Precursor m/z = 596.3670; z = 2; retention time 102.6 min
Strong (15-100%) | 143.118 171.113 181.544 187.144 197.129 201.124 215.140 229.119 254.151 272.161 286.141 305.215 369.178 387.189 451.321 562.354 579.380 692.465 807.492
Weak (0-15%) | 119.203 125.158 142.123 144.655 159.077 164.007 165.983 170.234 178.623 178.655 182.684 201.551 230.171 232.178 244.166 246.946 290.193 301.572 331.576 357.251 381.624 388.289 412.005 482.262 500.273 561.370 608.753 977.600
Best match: ITGLDLQK[+304.2071]
Confidence in the match: 99%
Could also be: nothing close
Theoretical neutral mass: 1190.7195 Da | Share of listed intensity explained: 76% | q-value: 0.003 | Protein: Small ribosomal subunit protein mS22 (Mrps22, Q9CXW2) | Protein positions: 81-88 | Species: Mus musculus | Neutral mass: 1190.719 Da | Residues the ladder does not order: I1-T2
Peaks accounted for: y1 at 451.321, b3-H2O at 254.151, y2 at 579.380, y4 at 807.492, y3 at 692.465, internal TGLD at 387.189, y2-NH3 at 562.354, b2 at 215.140, a2 at 187.144, b3 at 272.161, internal GLD at 286.141, b2-H2O at 197.129, internal LD at 229.119, tag ion at 305.215, internal GL at 171.113, internal GL-CO at 143.118, internal LD-CO at 201.124, internal TG at 159.077, b5-H2O at 482.262, y6 at 977.600, y2-H2O at 561.370, b5 at 500.273, a3 at 244.166

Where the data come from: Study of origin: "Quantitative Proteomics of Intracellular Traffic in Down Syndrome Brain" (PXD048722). The biological material was derived from Mus musculus. Recorded for this sample: strain: Ts65Dn x B6C3F1 offspring; material: cerebral cortex synaptic fraction; extract: Triton-insoluble synaptic fraction. Protein digestion was performed with trypsin. Note that the instrument was Orbitrap Fusion.